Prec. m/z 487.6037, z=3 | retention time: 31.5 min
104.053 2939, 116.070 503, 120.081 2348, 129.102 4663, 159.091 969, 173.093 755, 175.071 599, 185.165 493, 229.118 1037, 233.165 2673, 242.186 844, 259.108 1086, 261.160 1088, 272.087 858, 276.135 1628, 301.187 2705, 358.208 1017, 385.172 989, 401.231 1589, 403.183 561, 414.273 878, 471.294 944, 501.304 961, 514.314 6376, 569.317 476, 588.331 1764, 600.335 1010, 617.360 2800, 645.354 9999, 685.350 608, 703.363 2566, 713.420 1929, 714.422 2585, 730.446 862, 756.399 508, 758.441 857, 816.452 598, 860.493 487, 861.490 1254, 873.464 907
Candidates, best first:
  RPFLMIDSSLKGP | secure, 99%
PTMs: none
Molecular formula: C66H109N17O18S
Error: +2.4 ppm
Bonds covered: 10 of 12
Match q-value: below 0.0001
Protein: SecDF P1 head subdomain domain-containing protein (Amuc_2142, B2UPS2)
Location: 482-494
Taxon: Akkermansia muciniphila
Order not fixed by the main ion series: R1-F3
Ions assigned: 104.053 [Imm-M], 116.070 [y1], 120.081 [Imm-F], 173.093 [y2], 175.071 [internal SS], 229.118 [internal ID], 233.165 [internal FL-CO], 242.186 [internal LK], 261.160 [internal FL], 301.187 [y3], 401.231 [b3], 403.183 [internal IDSS], 414.273 [y4], 501.304 [y5], 514.314 [b4], 588.331 [y6], 617.360 [a5], 645.354 [b5], 685.350 [y7-H2O], 703.363 [y7], 730.446 [a6], 758.441 [b6], 816.452 [y8], 873.464 [b7]

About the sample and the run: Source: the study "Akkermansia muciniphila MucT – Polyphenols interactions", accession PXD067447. This sample is of Akkermansia muciniphila ATCC BAA-835 origin. Sample details: strain: MucT (ATCC BAA-835); material: cells; medium: basal medium; treatment: vehicle control; time: 12 h. Proteins were cut into peptides with trypsin. Instrument = Orbitrap Exploris 480; fragmentation = HCD.